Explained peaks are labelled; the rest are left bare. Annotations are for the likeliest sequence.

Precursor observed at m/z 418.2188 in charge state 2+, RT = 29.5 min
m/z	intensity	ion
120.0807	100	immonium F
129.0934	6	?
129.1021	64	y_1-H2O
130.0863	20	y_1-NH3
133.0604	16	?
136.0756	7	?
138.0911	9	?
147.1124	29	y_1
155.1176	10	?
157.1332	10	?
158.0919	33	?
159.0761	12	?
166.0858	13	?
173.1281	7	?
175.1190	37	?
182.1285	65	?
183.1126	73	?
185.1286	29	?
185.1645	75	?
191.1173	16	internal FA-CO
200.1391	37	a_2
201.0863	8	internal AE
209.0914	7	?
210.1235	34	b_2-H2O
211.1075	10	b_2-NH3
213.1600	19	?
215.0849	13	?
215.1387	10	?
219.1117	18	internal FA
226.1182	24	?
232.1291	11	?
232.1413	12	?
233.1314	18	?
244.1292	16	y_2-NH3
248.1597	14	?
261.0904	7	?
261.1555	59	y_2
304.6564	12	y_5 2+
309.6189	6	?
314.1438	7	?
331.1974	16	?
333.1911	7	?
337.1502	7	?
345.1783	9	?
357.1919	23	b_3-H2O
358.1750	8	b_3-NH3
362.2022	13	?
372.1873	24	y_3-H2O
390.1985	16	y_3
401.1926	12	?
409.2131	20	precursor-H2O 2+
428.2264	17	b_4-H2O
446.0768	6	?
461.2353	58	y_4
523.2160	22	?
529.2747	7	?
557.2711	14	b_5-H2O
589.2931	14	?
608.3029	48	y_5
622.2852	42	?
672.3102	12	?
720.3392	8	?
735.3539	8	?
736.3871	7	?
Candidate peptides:
1. QVFAENK, 0.99
Mods: none
Molecular formula: C37H58N10O12
Calculated mass: 834.4236 Da
Matched intensity: 47%
Cleavages seen: 5 of 6
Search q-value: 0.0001
From protein: X-ray repair cross-complementing protein 5 (XRCC5, P13010)
Taxon: Homo sapiens
Observed mass: 834.423 Da

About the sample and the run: The analysed material came from Homo sapiens. Experimental condition: strain: HEK 293 Jump In T-REx; material: cells; genotype: overexpression of strep-HA-tagged SLC15A3; treatment: doxycycline induction; dose: 1 µg/mL doxycycline; time: 24 h induction; medium: high-glucose DMEM with 10% FBS; extract: StrepTactin affinity purification. The protein sample was treated with trypsin for digestion. The measurements used Q Exactive as the mass spectrometer and HCD for fragmentation.